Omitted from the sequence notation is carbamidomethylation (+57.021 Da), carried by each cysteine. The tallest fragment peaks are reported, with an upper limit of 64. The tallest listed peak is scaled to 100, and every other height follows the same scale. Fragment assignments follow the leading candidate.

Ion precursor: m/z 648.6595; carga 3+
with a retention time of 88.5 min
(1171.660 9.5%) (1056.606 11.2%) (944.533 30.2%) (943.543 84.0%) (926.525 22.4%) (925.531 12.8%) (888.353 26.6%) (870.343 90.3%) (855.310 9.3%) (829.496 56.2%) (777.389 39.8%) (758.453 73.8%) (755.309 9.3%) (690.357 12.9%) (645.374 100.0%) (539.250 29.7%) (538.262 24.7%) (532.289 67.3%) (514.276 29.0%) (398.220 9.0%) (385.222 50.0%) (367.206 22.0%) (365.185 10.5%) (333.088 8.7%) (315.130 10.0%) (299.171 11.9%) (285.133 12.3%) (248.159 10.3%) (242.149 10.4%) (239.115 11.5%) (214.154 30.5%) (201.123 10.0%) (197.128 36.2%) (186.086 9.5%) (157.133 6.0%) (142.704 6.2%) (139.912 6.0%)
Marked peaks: y2 248.16; y3 385.22; y4 532.29; y5 645.37; y6 758.45; y7 829.50; y8 943.54; y9 1056.61; y10 1171.66; b2 242.15; b8 888.35; y3-H2O 367.21; y4-H2O 514.28; y8-H2O 925.53; y8-NH3 926.53; b5-H2O 538.26; b5-NH3 539.25; b7-H2O 755.31; b8-H2O 870.34; a2 214.15; int(AN) 186.09; int(HT) 239.12; int(FH) 285.13; int(LAN) 299.17; int(ANE) 315.13; int(GCD) 333.09; int(IFH) 398.22
Peptide: QLANEGCDINAIIFHTK (very strong)
Modifications: only the fixed ones; Molecular formula: C84H134N24O27S; Theoretical neutral mass: 1942.9571 Da; Mass error: -0.2 ppm; Intensity explained: 83%; Cleavages seen: 10 of 16; Measured neutral mass: 1942.957 Da; Order not fixed by the main ion series: Q1-L2, A3-C7, T16-K17

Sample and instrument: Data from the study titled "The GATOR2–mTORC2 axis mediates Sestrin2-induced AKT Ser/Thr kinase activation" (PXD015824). Sample from Homo sapiens. HepG2 lysates (CHAPS buffer) Flag-bead pull-down, on-bead reduction, alkylation, trypsin digestion, C18 desalting; nano-LC on 50 cm PepMap C18, 180 min gradient; Orbitrap Fusion, data-dependent CID MS/MS, top speed. Conditions of this sample: strain: HepG2; material: cell lysate; extract: anti-Flag pull-down; time: 24 h after adenovirus. For digestion, trypsin was used. These are HCD spectra acquired on Orbitrap Fusion.